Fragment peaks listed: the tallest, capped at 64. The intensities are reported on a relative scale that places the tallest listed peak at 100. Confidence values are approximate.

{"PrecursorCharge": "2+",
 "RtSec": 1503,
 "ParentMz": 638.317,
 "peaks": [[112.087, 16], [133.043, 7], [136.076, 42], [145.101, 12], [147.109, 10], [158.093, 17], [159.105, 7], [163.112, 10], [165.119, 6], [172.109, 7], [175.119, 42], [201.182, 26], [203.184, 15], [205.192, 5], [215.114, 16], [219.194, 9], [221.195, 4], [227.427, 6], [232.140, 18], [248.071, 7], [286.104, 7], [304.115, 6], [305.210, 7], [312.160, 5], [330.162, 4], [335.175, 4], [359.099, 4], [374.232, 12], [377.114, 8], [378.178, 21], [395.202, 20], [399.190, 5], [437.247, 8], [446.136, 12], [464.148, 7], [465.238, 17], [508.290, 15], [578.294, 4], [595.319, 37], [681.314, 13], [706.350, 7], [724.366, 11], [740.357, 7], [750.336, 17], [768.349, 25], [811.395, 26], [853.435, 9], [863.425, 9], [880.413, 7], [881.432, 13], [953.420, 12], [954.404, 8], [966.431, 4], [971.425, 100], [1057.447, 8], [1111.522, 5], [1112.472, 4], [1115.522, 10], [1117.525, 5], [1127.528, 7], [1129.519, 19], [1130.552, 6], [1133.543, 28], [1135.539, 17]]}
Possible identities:
* (itraq8)-C(cam)SESLYGR (confidence 99%)
Calculated monoisotopic mass: 1274.6232 Da | Cleavages seen: 7 of 7 | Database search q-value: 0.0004 | Order not fixed by the main ion series: none
Labelled peaks: 175.119 -> y1, 232.140 -> y2, 395.202 -> y3, 508.290 -> y4, 595.319 -> y5, 724.366 -> y6, 811.395 -> y7, 465.238 -> b1, 681.314 -> b3, 768.349 -> b4, 881.432 -> b5, 158.093 -> y1-NH3, 215.114 -> y2-NH3, 378.178 -> y3-NH3, 578.294 -> y5-NH3, 706.350 -> y6-H2O, 750.336 -> b4-H2O, 863.425 -> b5-H2O, 437.247 -> a1, 740.357 -> a4, 853.435 -> a5, 286.104 -> internal SES-H2O, 304.115 -> internal SES, 112.087 -> Imm-R-NH3, 133.043 -> Imm-C(cam), 136.076 -> Imm-Y, 305.210 -> tag ion

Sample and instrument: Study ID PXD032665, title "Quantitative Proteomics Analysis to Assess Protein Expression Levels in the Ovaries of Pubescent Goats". Species sampled: Capra hircus. The sample: strain: Anhui white goat; material: ovary; itraq mix: prepubertal and pubertal ovaries. Peptides were produced with trypsin as the protease. The instrument in this experiment was Q Exactive HF.